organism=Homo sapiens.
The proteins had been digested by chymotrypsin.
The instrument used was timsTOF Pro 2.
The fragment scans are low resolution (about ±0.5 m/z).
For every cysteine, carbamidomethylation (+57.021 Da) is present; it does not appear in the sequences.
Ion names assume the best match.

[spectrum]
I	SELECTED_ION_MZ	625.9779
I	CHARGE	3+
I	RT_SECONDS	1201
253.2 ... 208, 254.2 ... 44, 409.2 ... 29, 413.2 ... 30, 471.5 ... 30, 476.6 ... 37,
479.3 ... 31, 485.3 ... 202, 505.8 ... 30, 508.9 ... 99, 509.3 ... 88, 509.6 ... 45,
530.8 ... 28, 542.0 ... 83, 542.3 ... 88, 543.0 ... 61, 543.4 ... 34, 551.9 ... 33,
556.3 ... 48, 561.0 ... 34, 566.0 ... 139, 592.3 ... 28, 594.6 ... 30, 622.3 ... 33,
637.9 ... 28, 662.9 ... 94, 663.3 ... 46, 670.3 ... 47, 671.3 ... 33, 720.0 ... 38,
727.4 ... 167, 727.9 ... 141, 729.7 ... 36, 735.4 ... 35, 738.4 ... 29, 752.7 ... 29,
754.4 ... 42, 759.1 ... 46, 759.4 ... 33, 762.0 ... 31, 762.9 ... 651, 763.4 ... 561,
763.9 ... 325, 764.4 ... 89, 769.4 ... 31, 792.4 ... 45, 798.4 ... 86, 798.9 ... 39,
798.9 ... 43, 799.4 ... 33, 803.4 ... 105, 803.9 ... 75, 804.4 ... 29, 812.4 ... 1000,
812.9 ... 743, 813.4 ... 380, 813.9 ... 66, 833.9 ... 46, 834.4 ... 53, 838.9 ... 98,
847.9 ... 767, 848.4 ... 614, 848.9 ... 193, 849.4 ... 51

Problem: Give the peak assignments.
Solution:
253.2	y(2) +AY
556.3	b(5)
670.3	b(6) +N
798.4	b(7) +K
662.9	b(12)++
727.4	b(13)++ +E
485.3	b(13)+++
762.9	b(14)++ +A
508.9	b(14)+++
812.4	b(15)++ +V
542.3	b(15)+++
847.9	b(16)++ +A
566.0	b(16)+++
803.4	b(15)-H2O++
838.9	b(16)-H2O++

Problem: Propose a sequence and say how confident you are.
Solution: NGRDLNKSINPDEAVAY - 99%

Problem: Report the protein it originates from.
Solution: Heat shock 70 kDa protein 1-like (HSPA1L, P34931), residues 357 to 373; number of other genes with the same peptide: 1.

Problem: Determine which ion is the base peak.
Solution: At m/z 812.4: b(15)++, corresponding to the first 15 residues (NGRDLNKSINPDEAV), charge 2+.

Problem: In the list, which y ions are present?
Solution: y2.